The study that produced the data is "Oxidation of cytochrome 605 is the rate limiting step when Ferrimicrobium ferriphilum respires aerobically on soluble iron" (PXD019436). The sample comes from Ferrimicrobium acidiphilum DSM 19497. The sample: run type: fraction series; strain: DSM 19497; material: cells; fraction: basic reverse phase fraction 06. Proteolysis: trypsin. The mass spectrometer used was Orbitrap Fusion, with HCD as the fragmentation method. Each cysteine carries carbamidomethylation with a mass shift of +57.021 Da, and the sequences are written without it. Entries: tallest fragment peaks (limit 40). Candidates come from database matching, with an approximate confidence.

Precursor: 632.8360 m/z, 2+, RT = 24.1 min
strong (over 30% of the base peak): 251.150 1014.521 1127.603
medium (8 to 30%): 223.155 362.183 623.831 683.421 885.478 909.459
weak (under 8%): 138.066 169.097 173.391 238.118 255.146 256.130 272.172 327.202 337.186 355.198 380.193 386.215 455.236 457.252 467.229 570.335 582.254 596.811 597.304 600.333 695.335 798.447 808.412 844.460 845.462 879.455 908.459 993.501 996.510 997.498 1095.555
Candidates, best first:
  HLESDILANPR, 0.99
Theoretical neutral mass: 1263.6571 Da | Error: +0.2 ppm | Bonds covered: 9 of 10 | Order not shown by the fragments: P10-R11
Interpreted peaks: 223.155: a2+, 251.150: b2+, 255.146: y2-NH3+, 272.172: y2+, 362.183: b3-H2O+, 380.193: b3+, 386.215: y3+, 457.252: y4+, 467.229: b4+, 570.335: y5+, 582.254: b5+, 623.831: prec-H2O++, 683.421: y6+, 695.335: b6+, 798.447: y7+, 879.455: b8+, 885.478: y8+, 993.501: b9+, 996.510: y9-H2O+, 997.498: y9-NH3+, 1014.521: y9+, 1127.603: y10+